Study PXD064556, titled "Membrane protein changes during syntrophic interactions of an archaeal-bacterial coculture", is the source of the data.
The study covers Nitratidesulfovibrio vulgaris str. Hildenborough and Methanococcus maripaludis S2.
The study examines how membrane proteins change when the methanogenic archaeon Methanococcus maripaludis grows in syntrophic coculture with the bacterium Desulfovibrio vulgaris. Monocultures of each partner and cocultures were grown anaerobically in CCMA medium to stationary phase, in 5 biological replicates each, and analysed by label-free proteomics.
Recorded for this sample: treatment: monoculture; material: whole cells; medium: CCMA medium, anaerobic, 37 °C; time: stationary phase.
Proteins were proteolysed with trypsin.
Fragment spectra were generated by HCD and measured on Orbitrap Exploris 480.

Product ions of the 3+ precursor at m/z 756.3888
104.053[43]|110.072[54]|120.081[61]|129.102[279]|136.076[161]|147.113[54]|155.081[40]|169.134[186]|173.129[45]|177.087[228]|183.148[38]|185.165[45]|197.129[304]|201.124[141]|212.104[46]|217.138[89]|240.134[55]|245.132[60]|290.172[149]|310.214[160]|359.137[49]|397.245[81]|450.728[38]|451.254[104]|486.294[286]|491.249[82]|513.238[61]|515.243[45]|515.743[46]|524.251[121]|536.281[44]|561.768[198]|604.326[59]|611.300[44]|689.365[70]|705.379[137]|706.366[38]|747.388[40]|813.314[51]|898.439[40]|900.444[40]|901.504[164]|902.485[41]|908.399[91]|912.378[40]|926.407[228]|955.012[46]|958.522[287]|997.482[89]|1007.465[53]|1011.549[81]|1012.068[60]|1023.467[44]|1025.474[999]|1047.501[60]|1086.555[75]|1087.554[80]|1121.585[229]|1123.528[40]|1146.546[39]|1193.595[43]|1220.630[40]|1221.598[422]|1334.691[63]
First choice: EKGIFNPNM(ox)VYGPVTISAGEK
Confidence: 0.99
PTMs: oxidation on M9
Explained intensity: 31%
Bonds covered: 10 of 20
Residues whose order the peaks leave open: E1-N6, P7-N8, P13-V14, S17-E20
Peak assignments: immonium M 104.053; immonium F 120.081; y1-H2O 129.102; immonium Y 136.076; y1 147.113; b2-H2O 240.134; internal PNM(ox) 359.137; b8^2 450.728; y9^2 451.254; y5 491.249; b9-H2O^2 515.243; b9-NH3^2 515.743; b9^2 524.251; y6 604.326; b6 689.365; y7 705.379; b8 900.444; y9 901.504; y10 958.522; b9 1047.501; y11 1121.585; b10 1146.546; y12 1220.630